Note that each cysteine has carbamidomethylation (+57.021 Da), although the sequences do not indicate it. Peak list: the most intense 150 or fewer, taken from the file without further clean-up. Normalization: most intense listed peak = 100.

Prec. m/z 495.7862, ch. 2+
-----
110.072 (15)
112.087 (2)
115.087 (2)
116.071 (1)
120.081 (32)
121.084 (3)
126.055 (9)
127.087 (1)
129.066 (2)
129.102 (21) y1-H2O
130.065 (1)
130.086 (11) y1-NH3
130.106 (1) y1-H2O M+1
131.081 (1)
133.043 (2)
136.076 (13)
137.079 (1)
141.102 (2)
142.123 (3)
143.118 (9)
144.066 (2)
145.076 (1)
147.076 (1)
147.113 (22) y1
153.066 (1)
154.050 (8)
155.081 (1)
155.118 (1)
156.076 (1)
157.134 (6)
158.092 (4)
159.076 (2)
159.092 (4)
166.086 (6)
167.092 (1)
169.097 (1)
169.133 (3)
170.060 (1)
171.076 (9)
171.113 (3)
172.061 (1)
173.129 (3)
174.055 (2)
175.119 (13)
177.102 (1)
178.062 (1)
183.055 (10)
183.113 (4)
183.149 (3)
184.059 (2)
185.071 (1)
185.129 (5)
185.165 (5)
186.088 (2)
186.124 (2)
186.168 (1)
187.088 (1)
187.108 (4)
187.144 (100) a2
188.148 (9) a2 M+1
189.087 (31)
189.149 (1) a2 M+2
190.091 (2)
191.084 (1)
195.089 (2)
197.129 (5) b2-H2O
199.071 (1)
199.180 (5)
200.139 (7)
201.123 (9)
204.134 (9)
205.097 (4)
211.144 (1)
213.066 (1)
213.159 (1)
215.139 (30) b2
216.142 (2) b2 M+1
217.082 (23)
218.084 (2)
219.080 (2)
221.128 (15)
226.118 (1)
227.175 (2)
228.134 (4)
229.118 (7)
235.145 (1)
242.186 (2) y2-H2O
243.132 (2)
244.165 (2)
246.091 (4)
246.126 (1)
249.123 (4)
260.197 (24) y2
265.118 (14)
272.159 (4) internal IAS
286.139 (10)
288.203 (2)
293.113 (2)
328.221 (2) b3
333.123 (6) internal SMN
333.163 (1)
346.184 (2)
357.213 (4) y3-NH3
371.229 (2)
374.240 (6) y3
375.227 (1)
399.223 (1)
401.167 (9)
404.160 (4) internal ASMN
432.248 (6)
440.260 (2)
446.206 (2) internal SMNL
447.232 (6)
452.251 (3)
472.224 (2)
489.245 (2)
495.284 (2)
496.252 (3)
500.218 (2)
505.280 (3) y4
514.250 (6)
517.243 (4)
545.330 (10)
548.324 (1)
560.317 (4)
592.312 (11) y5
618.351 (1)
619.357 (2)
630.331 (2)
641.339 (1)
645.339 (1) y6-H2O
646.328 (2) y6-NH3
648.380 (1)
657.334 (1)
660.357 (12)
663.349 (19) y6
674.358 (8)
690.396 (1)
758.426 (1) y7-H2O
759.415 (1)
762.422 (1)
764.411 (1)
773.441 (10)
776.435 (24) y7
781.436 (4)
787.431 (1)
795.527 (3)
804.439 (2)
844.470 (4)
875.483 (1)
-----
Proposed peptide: TLIASMNLK (prob. 0.99)
Molecular formula: C43H79N11O13S; Calculated mass: 989.5580 Da; Matched intensity: 38%; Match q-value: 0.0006

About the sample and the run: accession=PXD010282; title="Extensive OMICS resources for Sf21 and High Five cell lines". Organisms in this study: Spodoptera frugiperda and Trichoplusia ni. Sample conditions: strain: Sf21; material: cells; extract: tryptic peptides, high pH reversed-phase prefractionated; method: MaxQuant Andromeda peak list, HCD FTMS. Proteolysis was carried out with trypsin. Where isotope peaks gave a fragment's charge, it was converted to its singly charged m/z.